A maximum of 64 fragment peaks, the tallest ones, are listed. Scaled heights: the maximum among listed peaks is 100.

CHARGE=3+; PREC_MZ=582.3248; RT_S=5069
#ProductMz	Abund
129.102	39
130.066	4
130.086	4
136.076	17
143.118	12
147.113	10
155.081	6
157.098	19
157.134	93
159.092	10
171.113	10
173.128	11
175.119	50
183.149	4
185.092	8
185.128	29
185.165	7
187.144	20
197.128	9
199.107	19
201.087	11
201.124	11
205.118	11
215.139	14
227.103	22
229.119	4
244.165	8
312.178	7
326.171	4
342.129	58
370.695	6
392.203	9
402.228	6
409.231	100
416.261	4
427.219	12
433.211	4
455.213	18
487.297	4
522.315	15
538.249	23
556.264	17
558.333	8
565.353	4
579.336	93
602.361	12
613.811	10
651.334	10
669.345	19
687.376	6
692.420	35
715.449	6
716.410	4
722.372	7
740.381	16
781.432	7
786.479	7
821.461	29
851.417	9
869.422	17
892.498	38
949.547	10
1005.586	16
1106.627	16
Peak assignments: y1 at 175.119 | y2 at 312.178 | y3 at 409.231 | y3^2 at 205.118 | y4 at 522.315 | y5 at 579.336 | y6 at 692.420 | y7 at 821.461 | y8 at 892.498 | y9 at 1005.586 | y10 at 1106.627 | b2 at 185.128 | b7 at 740.381 | y3-NH3 at 392.203 | y7-H2O^2 at 402.228 | b7-H2O at 722.372 | a2 at 157.134 | LG-CO internal at 143.118 | LG internal at 171.113 | LT-CO internal at 187.144 | LT-H2O internal at 197.128 | PE-CO internal at 199.107 | AE internal at 201.087 | DL-CO internal at 201.124 | LT internal at 215.139 | PE internal at 227.103 | DL internal at 229.119 | PED internal at 342.129 | LPED internal at 455.213 | PEDLT internal at 556.264 | PEDLTL internal at 669.345
Candidate peptides:
1) ALPEDLTLAELGLPHR, probability 0.99
Mods: none; Elemental formula: C78H129N21O24; Error: +0.4 ppm; Share of listed intensity explained: 72%; Bond coverage: 11 of 15; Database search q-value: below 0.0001
Probable second peptide in the scan: VGMKPLFDGLEAAGIAR [z=3] - b2 at 157.098 | y4 at 416.261 | y5 at 487.297 | y6 at 558.333 | y7 at 687.376

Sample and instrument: The specimen is from Myxococcus xanthus DK 1622. Cells lysed in 2% SLS at 95 °C, reduced (TCEP), alkylated (iodoacetamide), acetone precipitated, trypsin digested, C18 desalted; nanoLC C18 120 min gradient on Q Exactive Plus, data-dependent MS/MS, label-free quantification (iBAQ). Experimental condition: strain: DK1622 derivative. The peptides come from proteins digested with trypsin.